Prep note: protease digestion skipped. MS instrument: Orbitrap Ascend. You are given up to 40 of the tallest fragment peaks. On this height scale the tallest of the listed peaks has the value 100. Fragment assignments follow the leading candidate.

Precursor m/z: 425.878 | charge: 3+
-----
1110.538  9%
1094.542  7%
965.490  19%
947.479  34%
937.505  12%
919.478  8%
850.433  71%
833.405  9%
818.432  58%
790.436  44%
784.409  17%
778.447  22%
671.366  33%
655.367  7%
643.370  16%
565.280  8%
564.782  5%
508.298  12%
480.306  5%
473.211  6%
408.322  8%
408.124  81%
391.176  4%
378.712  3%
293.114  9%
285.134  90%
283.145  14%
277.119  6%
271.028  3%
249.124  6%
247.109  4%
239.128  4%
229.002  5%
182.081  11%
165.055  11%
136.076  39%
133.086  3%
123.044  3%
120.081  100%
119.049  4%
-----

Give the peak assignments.
182.081 = y1 +Y | 564.782 = y8 2+ | 818.432 = b6 | 1094.542 = b8 +FE | 293.114 = y2-H2O | 1110.538 = y8-H2O | 283.145 = a2 | 790.436 = a6 | 508.298 = int. IRTH | 120.081 = imm F | 136.076 = imm Y

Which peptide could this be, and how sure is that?
1) FYIRTHFEY (prob. 0.99)

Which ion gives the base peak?
At m/z 120.081: imm F, corresponding to the immonium ion of phenylalanine.

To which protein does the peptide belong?
Tight junction protein 1 (TJP1, Q07157), residues 519 to 527.